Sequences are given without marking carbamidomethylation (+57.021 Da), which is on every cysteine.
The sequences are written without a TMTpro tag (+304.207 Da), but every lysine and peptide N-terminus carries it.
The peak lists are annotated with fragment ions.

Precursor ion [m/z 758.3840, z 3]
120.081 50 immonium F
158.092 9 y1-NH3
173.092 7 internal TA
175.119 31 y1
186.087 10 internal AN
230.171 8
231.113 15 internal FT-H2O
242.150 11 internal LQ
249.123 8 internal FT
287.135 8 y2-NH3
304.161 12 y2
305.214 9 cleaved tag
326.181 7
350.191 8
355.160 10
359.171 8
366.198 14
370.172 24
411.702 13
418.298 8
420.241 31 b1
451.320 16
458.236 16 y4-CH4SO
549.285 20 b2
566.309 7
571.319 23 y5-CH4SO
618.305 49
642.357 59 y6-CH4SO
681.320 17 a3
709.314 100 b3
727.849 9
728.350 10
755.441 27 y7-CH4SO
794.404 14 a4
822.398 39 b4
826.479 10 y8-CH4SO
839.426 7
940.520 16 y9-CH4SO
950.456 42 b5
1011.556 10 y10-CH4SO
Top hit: DECLQFTANALALAM[Oxidation]ER - 90%
Modified residues: oxidation on M15; Calculated monoisotopic mass: 2272.1152 Da; Precursor mass error: +6.6 ppm; Intensity explained: 75%; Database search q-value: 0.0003

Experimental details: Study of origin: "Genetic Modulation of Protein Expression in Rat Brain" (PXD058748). The sample derives from Rattus norvegicus. Sample details: material: whole brain. The proteins were cleaved with trypsin. Instrument = Orbitrap Fusion; fragmentation = HCD.